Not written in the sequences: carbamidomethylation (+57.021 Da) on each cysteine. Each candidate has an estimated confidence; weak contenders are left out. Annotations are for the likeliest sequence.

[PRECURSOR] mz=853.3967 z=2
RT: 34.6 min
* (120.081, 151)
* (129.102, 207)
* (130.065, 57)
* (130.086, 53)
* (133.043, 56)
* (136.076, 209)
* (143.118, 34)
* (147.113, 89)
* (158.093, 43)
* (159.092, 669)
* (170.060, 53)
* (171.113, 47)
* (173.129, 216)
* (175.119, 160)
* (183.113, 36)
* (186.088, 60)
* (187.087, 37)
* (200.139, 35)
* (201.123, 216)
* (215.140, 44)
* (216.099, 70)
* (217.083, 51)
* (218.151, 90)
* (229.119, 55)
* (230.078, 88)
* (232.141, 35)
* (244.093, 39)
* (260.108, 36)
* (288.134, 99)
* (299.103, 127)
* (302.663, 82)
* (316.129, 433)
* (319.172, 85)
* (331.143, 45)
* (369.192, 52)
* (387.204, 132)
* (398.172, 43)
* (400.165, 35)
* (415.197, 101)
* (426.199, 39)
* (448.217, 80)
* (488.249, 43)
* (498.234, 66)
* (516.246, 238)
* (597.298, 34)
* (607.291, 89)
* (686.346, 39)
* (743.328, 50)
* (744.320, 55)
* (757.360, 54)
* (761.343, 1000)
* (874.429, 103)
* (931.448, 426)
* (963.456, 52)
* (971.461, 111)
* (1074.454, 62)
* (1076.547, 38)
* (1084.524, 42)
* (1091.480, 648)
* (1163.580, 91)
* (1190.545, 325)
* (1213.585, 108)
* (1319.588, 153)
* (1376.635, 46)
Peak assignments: 175.119 [y1]; 232.141 [y2]; 319.172 [y3]; 448.217 [y4]; 761.343 [y7]; 874.429 [y8]; 931.448 [y9]; 1091.480 [y10]; 1190.545 [y11]; 1319.588 [y12]; 201.123 [b2]; 387.204 [b3]; 516.246 [b4]; 158.093 [y1-NH3]; 743.328 [y7-H2O]; 744.320 [y7-NH3]; 1074.454 [y10-NH3]; 183.113 [b2-H2O]; 369.192 [b3-H2O]; 498.234 [b4-H2O]; 597.298 [b5-H2O]; 173.129 [a2]; 488.249 [a4]; 143.118 [GL-CO internal]; 171.113 [GL internal]; 217.083 [SE internal]; 229.119 [EV internal]; 260.108 [VC internal]; 288.134 [WE-CO internal]; 316.129 [WE internal]; 331.143 [CGL internal]; 415.197 [WEV internal]; 133.043 [Imm-C(cam)]; 159.092 [Imm-W]
Sequence: SIWEVCGLPSEESGR
Conf.: 99%
PTMs: only the fixed ones; Elemental formula: C72H112N20O26S; Mass error: +0.7 ppm; Explained intensity: 72%; Cleavages seen: 11 of 14; Protein's organism: Echinococcus multilocularis; Measured neutral mass: 1704.779 Da; Order not shown by the fragments: S1-I2, P9-E11

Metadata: This sample is of Echinococcus multilocularis origin. Sample conditions: material: metacestode vesicle tissue; method: nanoLC C18, Q Exactive, data-dependent label-free. The digestion used trypsin. Acquired with HCD fragmentation.